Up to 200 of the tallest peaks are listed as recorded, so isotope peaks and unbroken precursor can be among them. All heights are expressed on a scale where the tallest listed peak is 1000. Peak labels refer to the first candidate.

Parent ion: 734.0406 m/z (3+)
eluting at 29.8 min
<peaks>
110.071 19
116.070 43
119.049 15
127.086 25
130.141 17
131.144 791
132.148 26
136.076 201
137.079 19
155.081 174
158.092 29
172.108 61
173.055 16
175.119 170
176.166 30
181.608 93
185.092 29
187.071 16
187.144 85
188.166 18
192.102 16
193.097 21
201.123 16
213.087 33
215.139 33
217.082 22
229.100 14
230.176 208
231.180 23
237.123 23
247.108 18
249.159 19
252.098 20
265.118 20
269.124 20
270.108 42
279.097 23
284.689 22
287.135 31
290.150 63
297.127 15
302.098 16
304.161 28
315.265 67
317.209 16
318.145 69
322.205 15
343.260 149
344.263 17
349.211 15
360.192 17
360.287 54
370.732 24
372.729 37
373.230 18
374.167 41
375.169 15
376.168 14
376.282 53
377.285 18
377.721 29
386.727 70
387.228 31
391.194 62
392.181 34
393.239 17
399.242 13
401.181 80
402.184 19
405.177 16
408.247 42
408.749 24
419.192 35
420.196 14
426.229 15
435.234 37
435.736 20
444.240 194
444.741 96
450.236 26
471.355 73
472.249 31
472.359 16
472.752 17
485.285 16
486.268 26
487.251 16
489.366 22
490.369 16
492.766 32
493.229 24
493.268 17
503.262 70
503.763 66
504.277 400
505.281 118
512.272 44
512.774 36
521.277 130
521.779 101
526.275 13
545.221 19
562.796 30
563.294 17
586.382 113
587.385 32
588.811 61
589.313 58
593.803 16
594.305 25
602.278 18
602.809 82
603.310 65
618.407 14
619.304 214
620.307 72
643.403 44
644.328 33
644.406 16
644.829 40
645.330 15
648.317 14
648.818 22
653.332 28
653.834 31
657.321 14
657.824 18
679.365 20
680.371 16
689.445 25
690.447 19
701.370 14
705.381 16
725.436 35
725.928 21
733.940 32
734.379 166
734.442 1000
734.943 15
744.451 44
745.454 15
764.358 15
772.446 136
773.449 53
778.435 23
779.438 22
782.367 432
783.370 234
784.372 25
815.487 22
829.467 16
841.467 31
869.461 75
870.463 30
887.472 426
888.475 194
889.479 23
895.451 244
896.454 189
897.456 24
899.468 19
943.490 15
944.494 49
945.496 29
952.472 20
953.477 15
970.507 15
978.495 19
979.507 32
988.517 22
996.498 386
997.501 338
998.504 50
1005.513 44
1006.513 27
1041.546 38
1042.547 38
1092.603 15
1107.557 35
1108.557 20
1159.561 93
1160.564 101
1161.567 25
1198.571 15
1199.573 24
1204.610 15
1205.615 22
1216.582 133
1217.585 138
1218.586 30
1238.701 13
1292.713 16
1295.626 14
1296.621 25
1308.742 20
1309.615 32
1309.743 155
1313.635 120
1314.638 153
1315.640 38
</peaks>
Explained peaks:
m/z 131.144: reporter ion
m/z 782.367: y6+
m/z 887.472: b6+
m/z 504.277: y4+
m/z 996.498: y8+
m/z 997.501: y8+ isotope
m/z 895.451: y7+
m/z 783.370: y6+ isotope
m/z 619.304: y5+
m/z 136.076: immonium Y
m/z 444.240: b6++
m/z 888.475: b6+ isotope
m/z 896.454: y7+ isotope
m/z 155.081: internal PG
m/z 175.119: y1+
m/z 1314.638: y11+ isotope
m/z 1217.585: y10+ isotope
m/z 772.446: b5+
m/z 1216.582: y10+
m/z 521.277: b8++
m/z 1313.635: y11+
m/z 505.281: y4+ isotope
m/z 586.382: b3+
m/z 521.779: b8++ isotope
m/z 1160.564: y9+ isotope
m/z 444.741: b6++ isotope
m/z 1159.561: y9+
m/z 187.144: internal TL-CO
m/z 602.809: b9++
m/z 869.461: b6-H2O+
m/z 471.355: b2+
m/z 620.307: y5+ isotope
m/z 386.727: b5++
m/z 318.145: internal PGY
m/z 603.310: b9++ isotope
m/z 391.194: y3+
m/z 773.449: b5+ isotope
m/z 998.504: y8+ 2nd isotope
m/z 643.403: b4+
m/z 512.272: b8-H2O++
m/z 744.451: a5+
m/z 270.108: internal DPG
m/z 374.167: y3-NH3+
m/z 644.829: b10-NH3++
m/z 1042.547: b8+ isotope
m/z 1041.546: b8+
m/z 1315.640: y11+ 2nd isotope
m/z 435.234: b6-H2O++
m/z 512.774: b8-H2O++ isotope
m/z 419.192: internal PGYT
m/z 392.181: internal LYD
m/z 215.139: internal TL
m/z 213.087: internal DP
m/z 644.328: b10-H2O++
m/z 587.385: b3+ isotope
m/z 492.766: b7++
m/z 653.834: b10++ isotope
m/z 287.135: y2-NH3+
m/z 387.228: b5++ isotope
m/z 870.463: b6-H2O+ isotope
m/z 1218.586: y10+ 2nd isotope
m/z 158.092: y1-NH3+
m/z 185.092: internal DP-CO
m/z 377.721: b5-H2O++
m/z 653.332: b10++
m/z 304.161: y2+
m/z 132.148: reporter ion isotope
m/z 486.268: y4-H2O+
m/z 1296.621: y11-NH3+
m/z 127.086: internal PG-CO
m/z 1161.567: y9+ 2nd isotope
m/z 594.305: b9-NH3++
m/z 784.372: y6+ 2nd isotope
m/z 897.456: y7+ 2nd isotope
m/z 493.229: internal TLYD
m/z 1199.573: y10-NH3+
m/z 279.097: internal YD
m/z 237.123: internal YT-CO
m/z 889.479: b6+ 2nd isotope
m/z 1205.615: b9+ isotope
m/z 284.689: b3-H2O++
m/z 217.082: internal SE
m/z 648.818: y11-NH3++
m/z 435.736: b6-H2O++ isotope
m/z 265.118: internal YT
m/z 978.495: y8-H2O+
m/z 137.079: immonium Y isotope
m/z 247.108: internal YT-H2O
m/z 602.278: y5-NH3+
m/z 657.824: y11++ isotope
m/z 130.141: reporter ion
m/z 493.268: b7++ isotope
m/z 487.251: y4-NH3+
m/z 173.055: internal DG
m/z 593.803: b9-H2O++
m/z 644.406: b4+ isotope
m/z 201.123: internal LS
m/z 187.071: internal GE
m/z 302.098: internal DGE
m/z 472.359: b2+ isotope
m/z 645.330: b10-NH3++ isotope
m/z 1198.571: y10-H2O+
m/z 745.454: a5+ isotope
m/z 375.169: y3-NH3+ isotope
m/z 1204.610: b9+
m/z 322.205: b4++
m/z 764.358: y6-H2O+
m/z 657.321: y11++
m/z 701.370: b11-NH3++
m/z 420.196: internal PGYT isotope
m/z 1295.626: y11-H2O+
m/z 648.317: y11-H2O++
Top candidate: LK(tmt)DGEDPGYTLYDLSER 0.99
PTMs: a TMT 6/10/11-plex tag on K2
Formula: C94[13C]4H151N22[15N]O34
Calculated monoisotopic mass: 2199.0898 Da
Matched intensity: 68%
Bonds covered: 15 of 16
Source protein: Glutamate decarboxylase beta (gadB, P69911)
Residues whose order the peaks leave open: L1-K2

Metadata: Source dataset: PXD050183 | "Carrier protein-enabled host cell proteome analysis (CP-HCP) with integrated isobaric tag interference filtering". The sample material stems from Escherichia coli. Conditions of this sample: strain: DH5-alpha; material: cell lysate digest; medium: LB broth. Cleavage enzyme: trypsin. Acquisition details: instrument Orbitrap Fusion, fragmentation HCD.